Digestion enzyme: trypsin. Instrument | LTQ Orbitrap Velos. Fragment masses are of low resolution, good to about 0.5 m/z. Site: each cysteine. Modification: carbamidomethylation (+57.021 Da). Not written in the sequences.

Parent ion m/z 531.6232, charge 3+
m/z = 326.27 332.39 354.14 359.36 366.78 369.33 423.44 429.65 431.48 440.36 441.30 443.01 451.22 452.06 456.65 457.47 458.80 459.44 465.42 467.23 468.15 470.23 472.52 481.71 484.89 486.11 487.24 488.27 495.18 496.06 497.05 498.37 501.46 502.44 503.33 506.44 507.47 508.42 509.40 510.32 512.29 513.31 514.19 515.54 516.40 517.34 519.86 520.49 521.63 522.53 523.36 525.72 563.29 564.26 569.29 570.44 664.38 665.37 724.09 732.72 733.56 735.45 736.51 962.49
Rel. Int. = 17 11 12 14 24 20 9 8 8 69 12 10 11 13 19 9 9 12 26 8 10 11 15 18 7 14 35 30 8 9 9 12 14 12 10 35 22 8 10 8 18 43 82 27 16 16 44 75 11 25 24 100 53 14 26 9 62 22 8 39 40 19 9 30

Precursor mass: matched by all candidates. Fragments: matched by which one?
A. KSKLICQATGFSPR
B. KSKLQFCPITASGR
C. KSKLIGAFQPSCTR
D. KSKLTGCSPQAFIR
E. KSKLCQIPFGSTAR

Answer: A

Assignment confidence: 0.99
Peaks accounted for:
- 506.44: y4
- 563.29: y5
- 664.38: y6
- 735.45: y7
- 512.29: y9²⁺
- 732.72: y13²⁺
- 465.42: b8²⁺
- 326.27: b3-H2O
- 440.36: b4-NH3
- 359.36: y3 or y7-H2O²⁺
- 525.72: p-H2O³⁺
- 441.30: b4-NH3 13C
- 564.26: y5 13C
- 665.37: y6 13C
- 736.51: y7 13C